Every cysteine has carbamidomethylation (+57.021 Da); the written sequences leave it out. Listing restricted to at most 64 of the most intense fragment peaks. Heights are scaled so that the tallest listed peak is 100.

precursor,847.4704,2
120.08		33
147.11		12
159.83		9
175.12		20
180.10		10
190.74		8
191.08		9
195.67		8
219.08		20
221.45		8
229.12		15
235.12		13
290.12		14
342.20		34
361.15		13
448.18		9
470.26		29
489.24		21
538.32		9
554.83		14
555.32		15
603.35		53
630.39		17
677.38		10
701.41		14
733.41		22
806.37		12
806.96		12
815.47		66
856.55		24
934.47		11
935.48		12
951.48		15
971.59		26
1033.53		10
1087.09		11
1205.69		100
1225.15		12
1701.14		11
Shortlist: {"IDLM[Oxidation]PHDLITQLLR": "firm"}
Modified residues: oxidation on M4
Mass error: +1.8 ppm
Explained intensity: 60%
Backbone bonds with an ion: 8 of 13
Species: Homo sapiens
Precursor neutral mass: 1692.926 Da
Identified fragments: [(175.12, "y1"), (229.12, "b2"), (235.12, "internal PH"), (342.20, "b3"), (489.24, "b4"), (554.83, "y9++"), (555.32, "y9++ isotope"), (603.35, "y10++"), (630.39, "y5"), (701.41, "y12-CH4SO++"), (733.41, "y12++"), (815.47, "prec-CH4SO++"), (856.55, "y7"), (971.59, "y8"), (1205.69, "y10")]

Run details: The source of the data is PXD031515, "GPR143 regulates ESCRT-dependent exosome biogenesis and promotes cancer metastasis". Sample species: Homo sapiens. Spectra from Q Exactive.